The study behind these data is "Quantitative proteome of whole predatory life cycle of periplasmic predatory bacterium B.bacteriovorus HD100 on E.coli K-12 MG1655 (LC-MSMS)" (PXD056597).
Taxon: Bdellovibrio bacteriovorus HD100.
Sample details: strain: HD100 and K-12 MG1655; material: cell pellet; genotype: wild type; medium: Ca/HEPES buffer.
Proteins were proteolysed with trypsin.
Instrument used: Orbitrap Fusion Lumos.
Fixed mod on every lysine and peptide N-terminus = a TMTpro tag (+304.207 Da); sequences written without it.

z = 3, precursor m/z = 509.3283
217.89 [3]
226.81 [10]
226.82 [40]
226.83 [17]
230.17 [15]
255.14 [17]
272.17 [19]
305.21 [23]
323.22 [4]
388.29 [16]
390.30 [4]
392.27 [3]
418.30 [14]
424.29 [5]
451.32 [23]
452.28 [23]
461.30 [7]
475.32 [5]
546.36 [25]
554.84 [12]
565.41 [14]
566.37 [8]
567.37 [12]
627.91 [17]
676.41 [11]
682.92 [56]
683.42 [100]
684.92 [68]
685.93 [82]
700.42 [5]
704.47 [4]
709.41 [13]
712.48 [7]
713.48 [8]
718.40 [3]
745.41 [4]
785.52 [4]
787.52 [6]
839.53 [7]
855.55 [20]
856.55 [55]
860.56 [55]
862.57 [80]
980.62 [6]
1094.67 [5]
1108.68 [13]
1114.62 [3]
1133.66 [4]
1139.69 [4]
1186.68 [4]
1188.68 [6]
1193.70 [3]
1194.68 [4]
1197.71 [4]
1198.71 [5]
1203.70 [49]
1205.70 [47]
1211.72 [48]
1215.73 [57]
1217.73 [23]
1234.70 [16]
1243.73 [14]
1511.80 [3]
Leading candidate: LQYLKPR (90%)
Taxon: Bdellovibrio bacteriovorus
Stretches of unproven order: P6-R7
Labelled peaks:
mz,ion
255.14,y2-NH3
272.17,y2
305.21,tag ion
390.30,a1
418.30,b1
546.36,b2
554.84,y6^2
627.91,b5^2
704.47,y3
709.41,b3
980.62,y5
1108.68,y6